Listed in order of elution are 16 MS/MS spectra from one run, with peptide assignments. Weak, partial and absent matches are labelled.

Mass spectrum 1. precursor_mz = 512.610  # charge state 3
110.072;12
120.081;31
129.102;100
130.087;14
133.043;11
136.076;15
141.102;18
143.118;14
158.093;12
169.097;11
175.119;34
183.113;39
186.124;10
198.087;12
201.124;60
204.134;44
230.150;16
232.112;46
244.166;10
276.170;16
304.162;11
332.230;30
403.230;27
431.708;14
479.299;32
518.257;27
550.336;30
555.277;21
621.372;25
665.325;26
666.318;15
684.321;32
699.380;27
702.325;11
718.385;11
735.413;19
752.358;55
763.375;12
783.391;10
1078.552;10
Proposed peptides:
#1 EVTKDEVNAAFK(+57.02)K [uncertain]
#2 EVTKDEVNAAFKK(+57.02) [outside chance]
Same sequence; the site is what is uncertain.
Measured neutral mass: 1534.808 Da
Fragment assignments (best match):
y1-H2O 129.102
a2 201.124
y3 479.299
b6-H2O 684.321
imm F 120.081
y2 332.230
y4 550.336
y5 621.372
b5-H2O 555.277
y6 735.413
y1-NH3 130.087
b6 702.325
y6-NH3 718.385
b7-H2O 783.391
y9 1078.552

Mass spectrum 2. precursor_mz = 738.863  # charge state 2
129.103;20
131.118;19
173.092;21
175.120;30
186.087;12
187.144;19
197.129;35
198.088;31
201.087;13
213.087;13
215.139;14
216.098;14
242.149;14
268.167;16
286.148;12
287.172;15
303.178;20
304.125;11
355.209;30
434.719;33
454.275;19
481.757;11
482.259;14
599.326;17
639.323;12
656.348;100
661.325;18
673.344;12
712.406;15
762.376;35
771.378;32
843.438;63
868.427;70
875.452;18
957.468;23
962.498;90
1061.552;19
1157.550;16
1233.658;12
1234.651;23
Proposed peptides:
#1 DGGGQVSLTGTAEAGR isolated at M+1 [probable]
Modifications: none; Bond coverage: 7 of 15; Measured neutral mass: 1475.711 Da (M+1 peak)
Fragment assignments:
y10 962.498
y8 762.376
y1 175.120
y3 303.178
y11 1061.552
y7 661.325
y9 875.452
y10²⁺+i 482.259
y3-NH3 286.148
y10²⁺ 481.757

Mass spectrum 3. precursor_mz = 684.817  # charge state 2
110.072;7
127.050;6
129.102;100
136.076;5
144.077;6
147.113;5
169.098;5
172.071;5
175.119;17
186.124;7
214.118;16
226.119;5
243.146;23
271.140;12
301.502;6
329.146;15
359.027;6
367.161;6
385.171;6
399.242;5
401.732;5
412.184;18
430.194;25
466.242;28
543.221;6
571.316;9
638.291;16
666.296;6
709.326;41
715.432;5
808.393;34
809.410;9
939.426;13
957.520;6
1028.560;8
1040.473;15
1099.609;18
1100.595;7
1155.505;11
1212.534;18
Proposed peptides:
#1 (+57.02)-VGDTMVAGDAYGR [probable]
Modifications: carbamidomethylation on the N-terminus; Bond coverage: 9 of 12; Measured neutral mass: 1367.619 Da
Fragment assignments:
a1 129.102
y7 709.326
y8 808.393
y4 466.242
b4 430.194
b4-H2O 412.184
y12 1212.534
y1 175.119
y6 638.291
b2 214.118
b3 329.146
y10 1040.473
y9 939.426
y11 1155.505
a2 186.124
b5-H2O 543.221
imm Y 136.076

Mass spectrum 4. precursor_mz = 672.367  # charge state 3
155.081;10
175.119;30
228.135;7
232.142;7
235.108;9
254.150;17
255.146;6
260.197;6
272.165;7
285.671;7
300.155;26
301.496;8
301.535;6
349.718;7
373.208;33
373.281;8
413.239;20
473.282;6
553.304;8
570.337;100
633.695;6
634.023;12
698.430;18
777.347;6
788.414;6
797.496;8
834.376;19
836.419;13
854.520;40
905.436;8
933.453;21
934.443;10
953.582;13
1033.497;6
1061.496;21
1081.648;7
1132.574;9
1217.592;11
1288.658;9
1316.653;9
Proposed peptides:
#1 DFREQTGVQVGVKPAGGIR isolated at M+1 [secure]
Modifications: none; Bond coverage: 10 of 18; Measured neutral mass: 2014.079 Da (M+1 peak)
Fragment assignments:
y6 570.337
y9 854.520
y1 175.119
b8 933.453
b9 1061.496
b7 834.376
y7 698.430
y10 953.582
b11 1217.592
a2 235.108
a12 1288.658
b12 1316.653
y8 797.496
y6-NH3 553.304
VQ internal 228.135
y6²⁺ 285.671
y7²⁺ 349.718
y11 1081.648
b6 777.347
y5 473.282

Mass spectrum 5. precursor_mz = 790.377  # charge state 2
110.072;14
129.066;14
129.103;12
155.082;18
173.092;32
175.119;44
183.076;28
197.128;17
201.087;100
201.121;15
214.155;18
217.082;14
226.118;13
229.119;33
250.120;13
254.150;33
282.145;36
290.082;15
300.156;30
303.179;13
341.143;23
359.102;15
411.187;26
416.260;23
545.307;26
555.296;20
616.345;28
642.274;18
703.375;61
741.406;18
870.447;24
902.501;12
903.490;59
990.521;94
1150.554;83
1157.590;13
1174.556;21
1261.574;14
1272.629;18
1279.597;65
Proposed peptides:
#1 EAVEC(+57.02)SLSSAELQR isolated at M+1 [secure]
Modifications: carbamidomethylation on C5; Bond coverage: 11 of 13; Measured neutral mass: 1578.739 Da (M+1 peak)
Fragment assignments:
b2 201.087
y9 990.521
y10 1150.554
y11 1279.597
y6 703.375
y8 903.490
y1 175.119
b3-H2O 282.145
VE internal 229.119
a2 173.092
b3 300.156
y5 616.345
b2-H2O 183.076
b4-H2O 411.187
y4 545.307
y3 416.260
EC(+57.02) internal 290.082
y2 303.179

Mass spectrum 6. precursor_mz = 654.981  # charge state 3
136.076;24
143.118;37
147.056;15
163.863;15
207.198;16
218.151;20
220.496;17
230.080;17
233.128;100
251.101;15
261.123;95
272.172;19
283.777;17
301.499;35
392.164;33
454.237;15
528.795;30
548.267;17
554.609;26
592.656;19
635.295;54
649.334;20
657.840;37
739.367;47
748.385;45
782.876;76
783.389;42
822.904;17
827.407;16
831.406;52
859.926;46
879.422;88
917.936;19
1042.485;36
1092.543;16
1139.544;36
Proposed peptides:
#1 AGDGPSYEELVETEGRPR isolated at M+1 [probable]
Modifications: none; Bond coverage: 7 of 17; Measured neutral mass: 1961.921 Da (M+1 peak)
Fragment assignments:
y13²⁺ 782.876
y14²⁺ 831.406
y12²⁺ 739.367
y15²⁺ 859.926
y11²⁺ 657.840
y9²⁺ 528.795
imm Y 136.076
y11-NH3²⁺ 649.334
y2 272.172
y14-NH3²⁺ 822.904
y7-NH3 827.407

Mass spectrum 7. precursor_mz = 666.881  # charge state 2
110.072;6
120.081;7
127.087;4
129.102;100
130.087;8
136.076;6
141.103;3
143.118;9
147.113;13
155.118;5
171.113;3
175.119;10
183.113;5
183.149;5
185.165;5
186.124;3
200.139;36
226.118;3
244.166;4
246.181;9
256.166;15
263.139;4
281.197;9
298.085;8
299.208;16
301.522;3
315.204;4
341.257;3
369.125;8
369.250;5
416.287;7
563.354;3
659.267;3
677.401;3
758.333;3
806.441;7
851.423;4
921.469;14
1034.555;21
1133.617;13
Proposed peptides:
#1 AKVLDENFGIVK [secure]
Modifications: none; Bond coverage: 9 of 11; Measured neutral mass: 1331.747 Da; Cleavage: one end was not made by the enzyme
Fragment assignments:
y1-H2O 129.102
b2 200.139
y9 1034.555
b3 299.208
y8 921.469
y1 147.113
y10 1133.617
GI-CO internal 143.118
b3-H2O 281.197
y2 246.181
y1-NH3 130.087
y7 806.441
imm F 120.081
y4 416.287
b2-NH3 183.113
y5 563.354
y3-H2O 341.257
y6 677.401
GI internal 171.113

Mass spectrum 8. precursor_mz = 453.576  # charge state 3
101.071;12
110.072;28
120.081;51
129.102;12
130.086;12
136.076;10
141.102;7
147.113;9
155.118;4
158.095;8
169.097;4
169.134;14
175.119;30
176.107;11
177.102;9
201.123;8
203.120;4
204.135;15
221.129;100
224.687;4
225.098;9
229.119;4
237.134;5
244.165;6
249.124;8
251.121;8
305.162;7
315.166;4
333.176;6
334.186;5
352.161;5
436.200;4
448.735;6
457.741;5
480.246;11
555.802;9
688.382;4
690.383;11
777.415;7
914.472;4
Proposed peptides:
#1 TFPVHSPIFE(+57.02)K [favoured]
Measured neutral mass: 1357.706 Da
Fragment assignments:
a2 221.129
imm F 120.081
imm H 110.072
y1-NH3 130.086
y1-H2O 129.102
y3 480.246
y5 690.383
y9²⁺ 555.802
HS internal 225.098
y1 147.113
b2 249.124
y6 777.415
y2 333.176
y7-H2O²⁺ 448.735
VH internal 237.134
PVH internal 334.186
y7²⁺ 457.741
y7 914.472
y2-H2O 315.166

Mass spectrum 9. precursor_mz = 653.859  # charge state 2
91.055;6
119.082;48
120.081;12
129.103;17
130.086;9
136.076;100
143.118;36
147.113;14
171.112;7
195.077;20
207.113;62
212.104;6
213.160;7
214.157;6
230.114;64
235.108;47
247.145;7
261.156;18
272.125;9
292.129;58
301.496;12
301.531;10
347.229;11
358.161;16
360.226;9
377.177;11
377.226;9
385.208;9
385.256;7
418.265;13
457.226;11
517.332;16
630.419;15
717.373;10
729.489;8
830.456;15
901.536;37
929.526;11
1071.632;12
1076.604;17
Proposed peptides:
#1 TQFVLDELVNK isolated at M+1 [secure]
Modifications: none; Bond coverage: 7 of 10; Measured neutral mass: 1305.703 Da (M+1 peak)
Fragment assignments:
b2 230.114
y2 261.156
y9 1076.604
y1-H2O 129.103
LDE internal 358.161
y7 830.456
y1 147.113
imm F 120.081
b3 377.177
y8 929.526
y6 717.373
y3 360.226
y1-NH3 130.086
b2-H2O 212.104

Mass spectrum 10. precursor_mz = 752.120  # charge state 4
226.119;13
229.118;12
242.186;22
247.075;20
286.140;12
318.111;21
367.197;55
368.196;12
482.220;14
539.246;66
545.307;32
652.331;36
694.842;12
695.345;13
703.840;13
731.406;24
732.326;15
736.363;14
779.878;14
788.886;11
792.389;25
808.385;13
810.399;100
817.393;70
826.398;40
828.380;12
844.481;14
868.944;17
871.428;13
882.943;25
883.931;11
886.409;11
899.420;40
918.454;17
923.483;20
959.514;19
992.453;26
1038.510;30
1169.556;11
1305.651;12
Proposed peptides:
#1 AVLGPTHPHTYMTTSGLAMDLGTLGDYGK isolated at M+1 [probable]
Modifications: none; Bond coverage: 12 of 28; Measured neutral mass: 3004.451 Da (M+1 peak)
Fragment assignments:
y8 810.399
b16-H2O²⁺ 817.393
y5 539.246
y3 367.197
b16²⁺ 826.398
y6 652.331
y10 1038.510
b17²⁺ 882.943
y8-H2O 792.389
AMD internal 318.111
y9 923.483
MD internal 247.075
b18²⁺ 918.454
y7-NH3 736.363
y4 482.220
b13²⁺ 703.840
b13-H2O²⁺+i 695.345
b13-H2O²⁺ 694.842
DL internal 229.118
b12 1305.651
DLG internal 286.140
y11 1169.556
b15-H2O²⁺ 788.886

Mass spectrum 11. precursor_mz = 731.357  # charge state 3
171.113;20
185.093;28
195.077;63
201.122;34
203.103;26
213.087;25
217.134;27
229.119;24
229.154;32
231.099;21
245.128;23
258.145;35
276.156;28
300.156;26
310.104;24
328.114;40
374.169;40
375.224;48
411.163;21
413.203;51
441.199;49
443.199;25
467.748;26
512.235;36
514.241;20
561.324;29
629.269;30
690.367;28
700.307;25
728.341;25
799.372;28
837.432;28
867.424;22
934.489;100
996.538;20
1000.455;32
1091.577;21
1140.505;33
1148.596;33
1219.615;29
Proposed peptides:
#1 ETDLAAFSHADVPFESVVEK isolated at M+1 [probable]
Modifications: none; Bond coverage: 8 of 19; Measured neutral mass: 2191.049 Da (M+1 peak)
Fragment assignments:
y8 934.489
b4-H2O 441.199
y3 375.224
b3-H2O 328.114
PFE internal 374.169
b5-H2O 512.235
y2-H2O 258.145
DL-CO internal 201.122
b11-H2O 1140.505
y11 1219.615
y5 561.324
y6 690.367
y7 837.432
y2 276.156
PF-CO internal 217.134
y8²⁺ 467.748
DLA internal 300.156
a2 203.103
b2-H2O 213.087
DL internal 229.119
PF internal 245.128
b2 231.099
SHAD internal 411.163

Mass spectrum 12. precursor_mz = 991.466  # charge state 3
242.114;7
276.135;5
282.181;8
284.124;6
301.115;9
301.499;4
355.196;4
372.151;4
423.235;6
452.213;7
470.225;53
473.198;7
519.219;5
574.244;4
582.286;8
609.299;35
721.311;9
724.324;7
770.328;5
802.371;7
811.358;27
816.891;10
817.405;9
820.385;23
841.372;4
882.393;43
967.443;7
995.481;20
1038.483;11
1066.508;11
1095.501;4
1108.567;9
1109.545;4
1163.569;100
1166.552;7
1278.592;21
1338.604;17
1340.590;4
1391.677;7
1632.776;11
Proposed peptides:
#1 GGDKDTFVFAGAGDPGSLDPALASDGETFR isolated at M+2 [secure]
Modifications: none; Bond coverage: 19 of 29; Measured neutral mass: 2971.376 Da (M+2 peak)
Fragment assignments:
y11 1163.569
PGSLD internal 470.225
y8 882.393
y5 609.299
y7 811.358
b8 820.385
y12 1278.592
y9 995.481
b14 1338.604
b10 1038.483
y16 1632.776
y10 1066.508
y16²⁺ 816.891
GAGD internal 301.115
b7 721.311
PAL internal 282.181
y11²⁺ 582.286
b8-H2O 802.371
b5 473.198
y13 1391.677
b9 967.443
PGS internal 242.114
y6 724.324
b12 1166.552
y3 423.235
DPA internal 284.124
FAG internal 276.135
PGSL internal 355.196
b6 574.244
b11 1095.501

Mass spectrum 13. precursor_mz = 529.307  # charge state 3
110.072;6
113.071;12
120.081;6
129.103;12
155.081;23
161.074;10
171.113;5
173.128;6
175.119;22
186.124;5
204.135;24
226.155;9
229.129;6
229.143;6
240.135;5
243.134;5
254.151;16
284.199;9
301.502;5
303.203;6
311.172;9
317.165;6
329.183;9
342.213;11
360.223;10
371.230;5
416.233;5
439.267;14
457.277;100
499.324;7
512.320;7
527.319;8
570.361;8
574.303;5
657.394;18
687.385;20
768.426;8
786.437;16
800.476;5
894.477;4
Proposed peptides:
#1 (+57.02)-MKVSALLESLPGVGK [uncertain]
#2 MK(+57.02)VSALLESLPGVGK [outside chance]
Same sequence; the site is what is uncertain.
Measured neutral mass: 1584.899 Da
Fragment assignments (best match):
y5 457.277
y2 204.135
PG internal 155.081
b6 687.385
y7 657.394
y8 786.437
PGV internal 254.151
y1-H2O 129.103
y4-H2O 342.213
y4 360.223
a1 161.074
PGVG internal 311.172
y6 570.361
y8-H2O 768.426
y5²⁺ 229.143
b2 317.165
y3 303.203
VSAL internal 371.230
b5 574.303
y2-H2O 186.124
b3 416.233
b4-H2O²⁺ 243.134
b7 800.476

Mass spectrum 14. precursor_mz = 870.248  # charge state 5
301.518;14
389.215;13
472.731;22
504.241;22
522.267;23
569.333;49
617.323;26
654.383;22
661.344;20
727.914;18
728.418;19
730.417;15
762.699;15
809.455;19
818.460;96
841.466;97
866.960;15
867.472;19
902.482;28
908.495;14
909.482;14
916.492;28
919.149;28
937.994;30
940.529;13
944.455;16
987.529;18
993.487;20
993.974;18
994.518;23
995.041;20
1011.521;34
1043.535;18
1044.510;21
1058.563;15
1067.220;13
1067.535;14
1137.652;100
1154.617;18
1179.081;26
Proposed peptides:
#1 LATHHTPDAVFTNSDHLQTQAALAADYFGLPAKPWQAALR isolated at M+3 [favoured]
#2 LATHHTPDAVFTN(+0.98)SDHLQTQAALAADYFGLPAKPWQAALR isolated at M+2 [outside chance]
Either deamidation, or the instrument picked a heavier isotope.
Measured neutral mass: 4346.204 Da (M+3 peak)
Fragment assignments (best match):
y10 1137.652
y7 841.466
y10²⁺ 569.333
y17²⁺ 937.994
y16²⁺ 902.482
b22²⁺ 1179.081
b10²⁺ 522.267
y12²⁺ 654.383
b9²⁺ 472.731
b18²⁺ 993.487
b6 661.344
y13²⁺+i 728.418
y14²⁺ 809.455
y24³⁺ 867.472
y13²⁺ 727.914
b10 1043.535
b9 944.455
b21³⁺ 762.699
y15²⁺ 866.960

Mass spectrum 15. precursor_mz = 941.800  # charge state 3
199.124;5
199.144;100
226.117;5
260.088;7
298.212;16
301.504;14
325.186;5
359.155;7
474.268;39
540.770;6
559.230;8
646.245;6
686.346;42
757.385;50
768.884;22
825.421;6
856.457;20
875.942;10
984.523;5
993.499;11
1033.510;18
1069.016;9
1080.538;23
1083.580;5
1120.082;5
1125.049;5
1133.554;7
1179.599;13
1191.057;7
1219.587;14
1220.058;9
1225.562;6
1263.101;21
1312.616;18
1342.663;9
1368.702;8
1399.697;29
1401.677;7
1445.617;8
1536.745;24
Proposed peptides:
#1 VVVSGDEAWETIHGYVSHVAPDLADR isolated at M+1 [secure]
Modifications: none; Bond coverage: 19 of 25; Measured neutral mass: 2822.378 Da (M+1 peak)
Fragment assignments:
b2 199.144
b8 757.385
b7 686.346
y4 474.268
y13 1399.697
y14 1536.745
y10 1080.538
y14²⁺ 768.884
y23²⁺ 1263.101
y8 856.457
b19²⁺ 1033.510
y24²⁺ 1312.616
b3 298.212
y22²⁺ 1219.587
y11 1179.599
y9 993.499
y16²⁺ 875.942
b20²⁺ 1069.016
y12 1342.663
VSGD internal 359.155
SGD internal 260.088
y20²⁺ 1133.554
y21²⁺ 1191.057
y10²⁺ 540.770
y15²⁺ 825.421
y20-NH3²⁺ 1125.049

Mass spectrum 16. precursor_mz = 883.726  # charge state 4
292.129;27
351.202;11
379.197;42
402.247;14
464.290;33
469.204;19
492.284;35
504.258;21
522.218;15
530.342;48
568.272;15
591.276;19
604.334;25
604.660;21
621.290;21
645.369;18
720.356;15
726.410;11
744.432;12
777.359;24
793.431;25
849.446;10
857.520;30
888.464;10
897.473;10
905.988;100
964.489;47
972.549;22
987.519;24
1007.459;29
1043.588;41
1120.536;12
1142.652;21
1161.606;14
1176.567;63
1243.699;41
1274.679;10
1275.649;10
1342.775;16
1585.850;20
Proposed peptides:
#1 TEYQVVNLDKLAALYPQGGEVTVADLVGK(+58.01)GAVR [outside chance]
Measured neutral mass: 3530.875 Da
Fragment assignments:
y18²⁺ 905.988
y10 1043.588
y12 1243.699
y8 857.520
YQ internal 292.129
y18³⁺ 604.334
y16²⁺ 793.431
y19²⁺ 987.519
y9 972.549
b5 621.290
y11 1142.652
y16 1585.850
PQGGE internal 469.204
y6 645.369
y13 1342.775
PQGGEV internal 568.272
b6 720.356
b4 522.218
y4 402.247
y7 744.432
y18-NH3²⁺ 897.473

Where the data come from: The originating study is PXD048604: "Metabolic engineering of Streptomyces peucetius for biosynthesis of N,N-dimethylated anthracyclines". Organism(s): Streptomyces peucetius subsp. caesius. Cleavage enzyme: trypsin. Acquisition details: instrument Q Exactive HF, fragmentation HCD.